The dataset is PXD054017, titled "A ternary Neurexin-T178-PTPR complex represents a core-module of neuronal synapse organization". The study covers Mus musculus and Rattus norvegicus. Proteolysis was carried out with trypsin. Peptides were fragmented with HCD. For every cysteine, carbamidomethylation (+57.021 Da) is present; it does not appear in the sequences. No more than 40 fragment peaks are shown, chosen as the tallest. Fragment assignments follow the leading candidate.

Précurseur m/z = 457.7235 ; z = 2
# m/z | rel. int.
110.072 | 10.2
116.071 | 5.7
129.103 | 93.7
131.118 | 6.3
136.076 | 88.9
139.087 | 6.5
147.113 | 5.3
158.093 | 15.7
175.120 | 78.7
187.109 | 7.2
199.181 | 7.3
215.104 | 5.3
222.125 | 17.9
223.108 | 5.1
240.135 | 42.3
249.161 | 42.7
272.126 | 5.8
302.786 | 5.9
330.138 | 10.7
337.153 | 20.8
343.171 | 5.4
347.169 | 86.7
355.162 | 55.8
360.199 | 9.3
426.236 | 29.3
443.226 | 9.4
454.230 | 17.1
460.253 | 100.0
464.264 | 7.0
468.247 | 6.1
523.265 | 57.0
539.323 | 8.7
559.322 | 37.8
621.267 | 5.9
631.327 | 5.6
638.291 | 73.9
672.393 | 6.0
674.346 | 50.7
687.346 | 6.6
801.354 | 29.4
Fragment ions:
y1	175.120
y3	360.199
y4	523.265
y5	638.291
y6	801.354
y1-NH3	158.093
y3-NH3	343.171
y5-NH3	621.267
a2	249.161
imm(Y)	136.076
Likeliest peptide: LYDYGQR
Conf.: 0.99
Alternatives: -
Molecular formula: C41H59N11O13 | Theoretical neutral mass: 913.4294 Da | Mass error: +3.3 ppm | Share of listed intensity explained: 37% | Cleavages seen: 5 of 6 | Order not shown by the fragments: G5-Q6